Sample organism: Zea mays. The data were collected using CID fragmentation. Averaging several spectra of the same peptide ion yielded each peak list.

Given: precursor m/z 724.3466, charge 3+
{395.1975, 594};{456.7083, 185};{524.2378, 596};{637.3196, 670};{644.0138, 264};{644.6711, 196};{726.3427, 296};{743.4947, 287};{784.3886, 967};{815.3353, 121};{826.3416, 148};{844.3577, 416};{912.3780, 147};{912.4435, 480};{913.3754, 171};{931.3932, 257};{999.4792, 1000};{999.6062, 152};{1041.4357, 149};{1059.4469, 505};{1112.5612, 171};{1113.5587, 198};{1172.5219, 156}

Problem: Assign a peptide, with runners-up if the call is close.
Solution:
  LEEGTDQASQISQFLEGYR (prob. 99%)

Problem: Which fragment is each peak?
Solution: 395.1975: y3; 524.2378: y4; 637.3196: y5; 784.3886: y6; 826.3416: b8-H2O; 844.3577: b8; 912.4435: y7; 913.3754: b9-H2O; 931.3932: b9; 999.4792: y8; 1041.4357: b10-H2O; 1059.4469: b10; 1112.5612: y9; 1113.5587: y9 13C; 1172.5219: b11

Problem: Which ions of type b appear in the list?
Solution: b8, b9, b10 and b11.

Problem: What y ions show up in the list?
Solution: y3, y4, y5, y6, y7, y8 and y9.

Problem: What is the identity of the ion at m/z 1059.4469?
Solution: Assignment for m/z 1059.4469: b10, i.e. the first 10 residues (LEEGTDQASQ), charge 1+.